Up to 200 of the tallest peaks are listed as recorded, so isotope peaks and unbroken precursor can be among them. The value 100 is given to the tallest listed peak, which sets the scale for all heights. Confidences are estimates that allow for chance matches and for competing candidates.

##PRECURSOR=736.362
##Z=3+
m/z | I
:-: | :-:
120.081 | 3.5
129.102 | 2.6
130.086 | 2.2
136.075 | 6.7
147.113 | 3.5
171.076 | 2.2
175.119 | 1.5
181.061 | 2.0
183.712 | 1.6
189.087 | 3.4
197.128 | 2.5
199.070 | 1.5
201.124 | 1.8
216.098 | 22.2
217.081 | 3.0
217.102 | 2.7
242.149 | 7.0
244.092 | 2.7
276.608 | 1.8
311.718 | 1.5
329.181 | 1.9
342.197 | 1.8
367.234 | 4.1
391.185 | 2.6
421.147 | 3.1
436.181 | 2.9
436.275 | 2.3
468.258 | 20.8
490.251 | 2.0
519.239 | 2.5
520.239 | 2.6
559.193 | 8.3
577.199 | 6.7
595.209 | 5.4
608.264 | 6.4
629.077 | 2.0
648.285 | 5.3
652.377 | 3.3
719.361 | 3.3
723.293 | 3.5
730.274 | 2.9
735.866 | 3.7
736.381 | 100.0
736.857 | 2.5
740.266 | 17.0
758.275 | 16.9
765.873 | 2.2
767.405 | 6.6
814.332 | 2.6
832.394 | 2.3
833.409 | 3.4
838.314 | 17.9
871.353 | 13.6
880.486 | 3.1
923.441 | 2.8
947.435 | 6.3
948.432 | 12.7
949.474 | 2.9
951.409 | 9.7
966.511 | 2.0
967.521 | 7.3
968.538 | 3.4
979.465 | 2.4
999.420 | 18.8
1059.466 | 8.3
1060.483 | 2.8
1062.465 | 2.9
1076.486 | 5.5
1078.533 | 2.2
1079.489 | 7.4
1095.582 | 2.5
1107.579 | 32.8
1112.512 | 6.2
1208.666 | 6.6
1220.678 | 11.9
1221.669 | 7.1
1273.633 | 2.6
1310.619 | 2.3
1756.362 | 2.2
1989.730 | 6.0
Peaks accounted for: 468.26 = y4; 999.42 = b9; 740.27 = b7-H2O; 758.28 = b7; 871.35 = b8; 967.52 = y9; 577.20 = b6-H2O; 136.08 = imm. Y; 767.41 = y7; 1208.67 = y11; 1112.51 = b10; 595.21 = b6; 147.11 = y1; 652.38 = y6; 421.15 = b4; 880.49 = y8; 436.18 = b8^2+; 129.10 = y1-H2O; 1095.58 = y10; 130.09 = y1-NH3; 329.18 = internal-LQS
Proposed peptide: HN(-17.03)ADSSYIQLQSLDALPSHK (0.70)
Observed mass: 2206.064 Da

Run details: Species in the dataset: Spodoptera frugiperda and Trichoplusia ni. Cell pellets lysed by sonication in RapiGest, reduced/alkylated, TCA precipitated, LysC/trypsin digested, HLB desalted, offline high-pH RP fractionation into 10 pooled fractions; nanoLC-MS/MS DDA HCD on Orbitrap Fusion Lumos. The protease here was trypsin. Processing: isotope clusters collapsed and converted to charge 1; other peaks left as measured.